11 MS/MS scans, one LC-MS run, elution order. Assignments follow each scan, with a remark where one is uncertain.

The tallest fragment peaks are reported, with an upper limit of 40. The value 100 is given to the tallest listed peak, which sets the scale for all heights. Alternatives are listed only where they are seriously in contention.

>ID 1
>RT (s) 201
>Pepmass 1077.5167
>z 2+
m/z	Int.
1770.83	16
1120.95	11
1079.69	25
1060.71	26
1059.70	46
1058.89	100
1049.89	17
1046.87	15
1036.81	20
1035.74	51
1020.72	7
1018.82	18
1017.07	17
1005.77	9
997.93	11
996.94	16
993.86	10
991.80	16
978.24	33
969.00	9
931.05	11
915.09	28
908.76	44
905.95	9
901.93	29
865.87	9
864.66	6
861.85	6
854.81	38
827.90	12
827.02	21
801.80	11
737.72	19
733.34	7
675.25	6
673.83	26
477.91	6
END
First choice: unidentified
Observed mass: 2153.019 Da

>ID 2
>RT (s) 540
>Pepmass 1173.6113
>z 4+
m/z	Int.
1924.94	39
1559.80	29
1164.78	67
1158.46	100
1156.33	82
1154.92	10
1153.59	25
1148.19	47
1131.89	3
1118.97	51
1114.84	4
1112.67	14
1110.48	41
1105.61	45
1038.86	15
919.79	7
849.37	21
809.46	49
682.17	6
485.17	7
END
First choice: none found
Observed mass: 4690.416 Da

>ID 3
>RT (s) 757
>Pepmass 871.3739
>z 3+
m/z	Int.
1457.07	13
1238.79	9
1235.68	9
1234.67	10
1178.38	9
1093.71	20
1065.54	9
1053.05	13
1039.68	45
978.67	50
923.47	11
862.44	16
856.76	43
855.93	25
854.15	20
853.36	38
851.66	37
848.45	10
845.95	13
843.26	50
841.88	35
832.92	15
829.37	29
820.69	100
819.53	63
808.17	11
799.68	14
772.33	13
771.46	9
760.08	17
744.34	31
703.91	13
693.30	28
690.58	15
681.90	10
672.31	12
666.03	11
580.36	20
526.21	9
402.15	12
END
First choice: no confident match
Observed mass: 2611.100 Da

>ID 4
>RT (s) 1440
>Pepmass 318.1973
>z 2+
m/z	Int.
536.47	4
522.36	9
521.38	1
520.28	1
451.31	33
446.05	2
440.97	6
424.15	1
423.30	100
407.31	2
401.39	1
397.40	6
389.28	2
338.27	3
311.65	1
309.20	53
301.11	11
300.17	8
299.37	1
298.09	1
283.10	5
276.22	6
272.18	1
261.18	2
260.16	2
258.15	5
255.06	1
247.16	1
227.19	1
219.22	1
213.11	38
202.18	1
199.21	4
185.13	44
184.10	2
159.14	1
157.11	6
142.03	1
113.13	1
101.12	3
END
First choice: unidentified
Observed mass: 634.380 Da

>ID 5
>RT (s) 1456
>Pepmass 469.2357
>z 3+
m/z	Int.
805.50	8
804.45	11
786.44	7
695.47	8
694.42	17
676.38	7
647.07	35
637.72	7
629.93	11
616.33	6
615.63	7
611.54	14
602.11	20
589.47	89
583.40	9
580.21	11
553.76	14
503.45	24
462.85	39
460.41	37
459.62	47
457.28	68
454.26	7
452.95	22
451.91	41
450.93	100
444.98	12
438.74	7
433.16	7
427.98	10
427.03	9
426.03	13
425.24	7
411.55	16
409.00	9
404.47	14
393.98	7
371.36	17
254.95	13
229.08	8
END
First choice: IDATTPPYDEKR - 95%
Molecular formula: C61H96N16O22 | Bond coverage: 6 of 11 | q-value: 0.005 | Observed mass: 1404.685 Da | Order not shown by the fragments: T5-P6, P7-K11
Fragment assignments: {"y10++": 589.47, "y11++": 647.07, "y8++": 503.45, "y6++": 404.47, "y9++": 553.76, "b2": 229.08, "y11-H2O++": 637.72, "b11++": 616.33}

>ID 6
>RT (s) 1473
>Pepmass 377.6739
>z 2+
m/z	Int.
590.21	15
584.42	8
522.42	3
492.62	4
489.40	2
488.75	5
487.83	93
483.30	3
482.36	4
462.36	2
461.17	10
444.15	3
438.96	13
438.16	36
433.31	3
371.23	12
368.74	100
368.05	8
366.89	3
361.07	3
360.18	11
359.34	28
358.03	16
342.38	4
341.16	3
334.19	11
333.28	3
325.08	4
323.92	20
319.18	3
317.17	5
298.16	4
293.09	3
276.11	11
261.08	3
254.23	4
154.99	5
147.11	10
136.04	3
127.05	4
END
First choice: not identified
Observed mass: 753.333 Da

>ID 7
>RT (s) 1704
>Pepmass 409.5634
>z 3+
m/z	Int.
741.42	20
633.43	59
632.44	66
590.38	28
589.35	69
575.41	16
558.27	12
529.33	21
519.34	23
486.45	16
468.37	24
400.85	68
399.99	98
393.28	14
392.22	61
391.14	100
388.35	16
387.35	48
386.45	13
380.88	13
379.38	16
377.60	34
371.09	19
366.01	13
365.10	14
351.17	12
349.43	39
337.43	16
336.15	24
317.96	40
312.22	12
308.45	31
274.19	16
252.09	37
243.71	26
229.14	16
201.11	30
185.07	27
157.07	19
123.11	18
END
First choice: KEGVDPDVIVR - 55%; or anything else - 45%
Observed mass: 1225.668 Da
Fragment assignments: {"y3": 387.35, "y4++": 243.71, "y4-H2O or b9-H2O++": 468.37, "b5": 529.33, "b7": 741.42, "b7++": 371.09, "y1-H2O": 157.07, "y3 isotope": 388.35, "y2": 274.19, "y4": 486.45}

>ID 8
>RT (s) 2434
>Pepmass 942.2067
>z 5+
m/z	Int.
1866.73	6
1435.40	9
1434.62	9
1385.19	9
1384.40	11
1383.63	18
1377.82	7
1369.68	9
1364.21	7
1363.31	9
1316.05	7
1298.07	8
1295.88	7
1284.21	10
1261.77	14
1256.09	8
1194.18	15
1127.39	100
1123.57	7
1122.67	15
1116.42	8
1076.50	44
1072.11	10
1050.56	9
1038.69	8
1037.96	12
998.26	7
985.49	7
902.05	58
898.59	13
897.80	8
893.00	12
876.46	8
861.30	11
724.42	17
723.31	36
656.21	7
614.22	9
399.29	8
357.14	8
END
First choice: unassigned
Observed mass: 4705.997 Da

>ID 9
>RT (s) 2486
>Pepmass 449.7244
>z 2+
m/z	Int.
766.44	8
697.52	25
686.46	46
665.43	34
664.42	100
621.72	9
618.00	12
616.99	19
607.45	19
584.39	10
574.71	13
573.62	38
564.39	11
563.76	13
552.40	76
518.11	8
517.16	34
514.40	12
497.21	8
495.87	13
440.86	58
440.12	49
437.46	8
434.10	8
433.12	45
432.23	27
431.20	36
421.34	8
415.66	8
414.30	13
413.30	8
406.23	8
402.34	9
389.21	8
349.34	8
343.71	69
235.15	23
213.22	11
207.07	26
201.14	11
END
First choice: not identified
Observed mass: 897.434 Da

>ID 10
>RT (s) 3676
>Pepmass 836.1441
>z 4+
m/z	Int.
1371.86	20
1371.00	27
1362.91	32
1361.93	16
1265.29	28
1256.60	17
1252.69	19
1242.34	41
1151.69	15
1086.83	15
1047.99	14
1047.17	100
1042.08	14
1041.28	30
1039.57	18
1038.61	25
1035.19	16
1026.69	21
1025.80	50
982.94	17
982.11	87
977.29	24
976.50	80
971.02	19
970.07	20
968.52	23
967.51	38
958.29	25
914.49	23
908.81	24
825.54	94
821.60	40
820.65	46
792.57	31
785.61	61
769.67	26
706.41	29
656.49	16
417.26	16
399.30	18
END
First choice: no confident match
Observed mass: 3340.547 Da

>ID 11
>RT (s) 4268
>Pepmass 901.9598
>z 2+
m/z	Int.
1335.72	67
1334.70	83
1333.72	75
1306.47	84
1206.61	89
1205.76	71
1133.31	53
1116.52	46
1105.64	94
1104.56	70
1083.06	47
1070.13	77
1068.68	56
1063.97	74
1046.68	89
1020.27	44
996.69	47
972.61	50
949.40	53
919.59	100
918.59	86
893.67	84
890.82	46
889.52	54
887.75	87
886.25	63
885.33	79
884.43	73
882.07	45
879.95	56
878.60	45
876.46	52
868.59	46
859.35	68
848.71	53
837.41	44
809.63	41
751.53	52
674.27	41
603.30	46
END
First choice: no reliable match
Observed mass: 1801.905 Da

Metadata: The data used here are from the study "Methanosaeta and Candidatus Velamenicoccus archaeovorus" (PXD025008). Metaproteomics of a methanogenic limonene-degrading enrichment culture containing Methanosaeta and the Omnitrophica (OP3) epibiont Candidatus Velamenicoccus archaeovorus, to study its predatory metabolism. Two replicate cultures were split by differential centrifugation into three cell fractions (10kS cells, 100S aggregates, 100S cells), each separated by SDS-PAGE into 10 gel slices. Cleavage enzyme: trypsin. Spectra were recorded on LTQ Orbitrap Velos using CID fragmentation. Fragment masses are of low resolution, good to about 0.5 m/z.